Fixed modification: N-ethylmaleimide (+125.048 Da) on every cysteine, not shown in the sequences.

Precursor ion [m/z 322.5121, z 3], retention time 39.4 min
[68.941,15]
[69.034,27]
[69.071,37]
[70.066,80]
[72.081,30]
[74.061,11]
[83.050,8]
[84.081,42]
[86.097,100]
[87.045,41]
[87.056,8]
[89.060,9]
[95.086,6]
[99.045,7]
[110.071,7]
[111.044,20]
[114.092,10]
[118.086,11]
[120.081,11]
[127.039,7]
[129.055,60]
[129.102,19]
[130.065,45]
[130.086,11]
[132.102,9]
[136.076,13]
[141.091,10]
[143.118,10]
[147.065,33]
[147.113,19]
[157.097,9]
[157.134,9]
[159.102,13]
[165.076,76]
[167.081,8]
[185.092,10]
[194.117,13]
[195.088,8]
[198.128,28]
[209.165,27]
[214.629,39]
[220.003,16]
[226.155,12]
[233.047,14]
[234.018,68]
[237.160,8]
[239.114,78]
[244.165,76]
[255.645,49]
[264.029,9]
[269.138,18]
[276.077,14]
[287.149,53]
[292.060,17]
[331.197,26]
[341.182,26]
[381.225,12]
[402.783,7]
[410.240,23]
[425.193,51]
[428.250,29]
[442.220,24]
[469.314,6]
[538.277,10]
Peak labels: 70.07: immonium P, 74.06: y1^2+, 84.08: immonium K-NH3, 86.10: immonium L/I, 110.07: immonium H, 129.10: y1-H2O, 130.09: y1-NH3, 147.11: y1, 157.10: y3-H2O^2+, 214.63: y4^2+, 226.16: y2-H2O, 239.11: b2, 244.17: y2, 331.20: y3, 410.24: y4-H2O, 425.19: b3, 428.25: y4, 538.28: b4
Peptide matches: {"THWIPSPK": 0.98}
Modified residues: none
Monoisotopic mass: 964.5131 Da
Mass error: +1.5 ppm
Backbone bonds with an ion: 6 of 7
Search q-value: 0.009
From protein: fumarate reductase (NADH) (CELE_F48E8.3, Q09567)
Order not fixed by the main ion series: T1-H2

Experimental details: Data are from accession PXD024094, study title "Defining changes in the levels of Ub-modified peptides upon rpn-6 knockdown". This one is from Caenorhabditis elegans. Experimental condition: material: whole worms; genotype: wild type; time: day 5 of adulthood; extract: diGly (K-ε-GG) peptide enrichment; treatment: rpn-6 RNAi. Digested with trypsin. Spectra from Q Exactive HF, fragmentation method HCD.